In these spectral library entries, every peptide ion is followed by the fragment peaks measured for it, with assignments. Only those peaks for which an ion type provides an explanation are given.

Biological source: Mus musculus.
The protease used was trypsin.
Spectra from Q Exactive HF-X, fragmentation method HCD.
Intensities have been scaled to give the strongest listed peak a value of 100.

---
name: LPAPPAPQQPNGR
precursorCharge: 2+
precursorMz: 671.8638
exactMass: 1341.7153
moz: [531.279, 175.119, 964.497, 211.144, 232.141, 796.407, 1061.549, 1132.584, 266.151, 482.751, 398.707, 443.235, 379.234]
rel: [100, 20, 16, 14, 12, 11, 9, 8, 8, 6, 5, 4, 4]
assignment: ["y10^2", "y1", "y9", "b2", "y2", "y7", "y10", "y11", "int. PAP", "y9^2", "y7^2", "y4", "b4"]
Match probability: 99%

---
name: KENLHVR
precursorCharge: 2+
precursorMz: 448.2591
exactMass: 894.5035
moz: [84.082, 175.120, 767.417, 638.375, 439.746, 72.082, 110.072, 240.135, 411.248, 86.097, 524.334, 274.188]
rel: [100, 39, 28, 25, 21, 17, 13, 12, 12, 10, 6, 6]
assignment: ["immonium K-NH3", "y1", "y6", "y5", "prec-NH3^2", "immonium V", "immonium H", "b2-H2O", "y3", "immonium L/I", "y4", "y2"]
Match probability: 99%

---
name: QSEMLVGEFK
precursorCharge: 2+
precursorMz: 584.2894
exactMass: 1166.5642
moz: [86.097, 120.081, 480.245, 294.181, 129.102, 579.313, 147.113, 575.282, 328.114, 102.055, 84.081, 692.396, 104.053, 84.045, 459.154, 101.071, 216.098, 823.437, 856.387, 327.131, 952.481, 405.213, 458.168, 670.323, 1039.506, 727.341, 934.464, 1003.463]
rel: [100, 87, 80, 80, 75, 65, 62, 53, 51, 39, 39, 37, 35, 34, 34, 34, 20, 18, 15, 15, 13, 12, 11, 9, 7, 7, 6, 3]
assignment: ["immonium L/I", "immonium F", "y4", "y2", "y1-H2O", "y5", "y1", "prec-H2O^2", "b3-NH3", "immonium E", "immonium K-NH3", "y6", "immonium M", "immonium E-H2O", "b4-NH3", "a1", "b2", "y7", "b8-H2O", "b3-H2O", "y8", "y3-H2O", "b4-H2O", "b6-H2O", "y9", "b7-H2O", "y8-H2O", "b9-H2O"]
Match probability: 99%